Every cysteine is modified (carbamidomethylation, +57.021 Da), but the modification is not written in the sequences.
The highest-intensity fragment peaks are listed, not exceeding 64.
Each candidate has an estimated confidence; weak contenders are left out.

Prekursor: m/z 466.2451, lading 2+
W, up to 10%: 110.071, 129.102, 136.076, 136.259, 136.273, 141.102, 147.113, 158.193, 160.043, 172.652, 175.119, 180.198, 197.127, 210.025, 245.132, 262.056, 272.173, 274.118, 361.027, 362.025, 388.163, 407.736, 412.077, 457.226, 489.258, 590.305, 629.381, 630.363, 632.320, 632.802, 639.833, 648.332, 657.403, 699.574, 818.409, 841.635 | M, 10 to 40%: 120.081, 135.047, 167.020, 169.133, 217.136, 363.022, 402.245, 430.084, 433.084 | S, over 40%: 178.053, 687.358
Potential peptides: {"LMPTQWR": "99%"}
Mods: none
Formula: C42H66N12O10S
Calculated mass: 930.4746 Da
Mass error: +1.2 ppm
Explained intensity: 35%
Protein's organism: Homo sapiens
Assignments: 175.119 (y1) | 489.258 (y3) | 590.305 (y4) | 687.358 (y5) | 245.132 (b2) | 217.136 (a2)

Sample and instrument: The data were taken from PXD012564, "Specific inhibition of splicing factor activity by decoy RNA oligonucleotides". Taxon: Homo sapiens. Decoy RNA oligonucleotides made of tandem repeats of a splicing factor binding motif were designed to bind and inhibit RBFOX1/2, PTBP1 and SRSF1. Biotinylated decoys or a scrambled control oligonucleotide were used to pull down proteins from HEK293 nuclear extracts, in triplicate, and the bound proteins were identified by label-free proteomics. Sample conditions: strain: HEK293; material: nuclear extract; extract: biotinylated RNA oligonucleotide pull-down. Enzyme: trypsin. Data were collected on Q Exactive. Peaks come from MaxQuant's processed lists, in which most multiply charged fragments are given as 1+.